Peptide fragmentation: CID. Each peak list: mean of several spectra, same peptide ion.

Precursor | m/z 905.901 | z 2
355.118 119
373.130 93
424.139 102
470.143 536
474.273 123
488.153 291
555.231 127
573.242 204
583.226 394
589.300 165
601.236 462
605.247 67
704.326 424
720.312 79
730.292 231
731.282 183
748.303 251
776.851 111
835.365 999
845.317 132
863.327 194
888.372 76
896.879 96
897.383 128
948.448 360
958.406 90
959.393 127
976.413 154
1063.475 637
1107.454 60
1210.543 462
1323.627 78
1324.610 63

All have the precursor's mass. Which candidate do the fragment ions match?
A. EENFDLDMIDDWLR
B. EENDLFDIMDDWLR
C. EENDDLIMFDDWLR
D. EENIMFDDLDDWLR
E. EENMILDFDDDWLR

Candidate B.

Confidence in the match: 0.99
Labelled peaks: 355.118 = b3-18, 373.130 = b3, 470.143 = b4-18, 474.273 = y3, 488.153 = b4, 573.242 = a5, 583.226 = b5-18, 589.300 = y4, 601.236 = b5, 704.326 = y5, 720.312 = a6, 730.292 = b6-18, 731.282 = b6-17, 748.303 = b6, 776.851 = y12^2, 835.365 = y6, 845.317 = b7-18, 863.327 = b7, 896.879 = precursor-18^2, 897.383 = precursor-17^2, 948.448 = y7, 958.406 = b8-18, 959.393 = b8-17, 976.413 = b8, 1063.475 = y8, 1107.454 = b9, 1210.543 = y9, 1323.627 = y10, 1324.610 = y10 13C